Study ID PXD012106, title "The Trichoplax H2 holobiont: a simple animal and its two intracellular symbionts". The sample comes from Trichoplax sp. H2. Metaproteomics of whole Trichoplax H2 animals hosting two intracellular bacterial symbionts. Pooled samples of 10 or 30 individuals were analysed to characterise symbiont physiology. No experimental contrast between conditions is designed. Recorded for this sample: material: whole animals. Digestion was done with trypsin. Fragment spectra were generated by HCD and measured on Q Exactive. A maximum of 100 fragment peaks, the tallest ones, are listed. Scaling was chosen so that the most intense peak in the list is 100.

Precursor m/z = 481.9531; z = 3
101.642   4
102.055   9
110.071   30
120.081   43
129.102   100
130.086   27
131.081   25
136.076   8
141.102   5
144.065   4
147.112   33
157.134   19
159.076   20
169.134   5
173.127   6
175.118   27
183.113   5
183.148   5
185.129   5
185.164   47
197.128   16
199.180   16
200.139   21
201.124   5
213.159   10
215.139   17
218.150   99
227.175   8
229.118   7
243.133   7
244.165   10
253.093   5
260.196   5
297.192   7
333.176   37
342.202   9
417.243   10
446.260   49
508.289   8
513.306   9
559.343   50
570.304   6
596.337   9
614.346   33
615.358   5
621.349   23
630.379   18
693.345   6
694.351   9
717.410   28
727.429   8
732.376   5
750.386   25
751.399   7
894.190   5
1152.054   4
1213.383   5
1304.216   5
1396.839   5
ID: DGVKLTLSALIDAK (0.99)
Modified residues: none
Molecular formula: C64H114N16O21
Cleavages seen: 9 of 13
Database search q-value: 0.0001
From protein: Voltage-dependent anion-selective channel protein 2 (TRIADDRAFT_38158, B3S657)
Position in protein: 251-264
Order not fixed by the main ion series: D1-L5
Annotated peaks:
m/z 129.102: y1-18
m/z 130.086: y1-17
m/z 147.112: y1
m/z 200.139: y2-18
m/z 201.124: y2-17
m/z 218.150: y2
m/z 333.176: y3
m/z 342.202: LID internal
m/z 446.260: y4
m/z 513.306: b5
m/z 559.343: y5
m/z 596.337: b6-18
m/z 614.346: b6
m/z 630.379: y6
m/z 717.410: y7
m/z 727.429: b7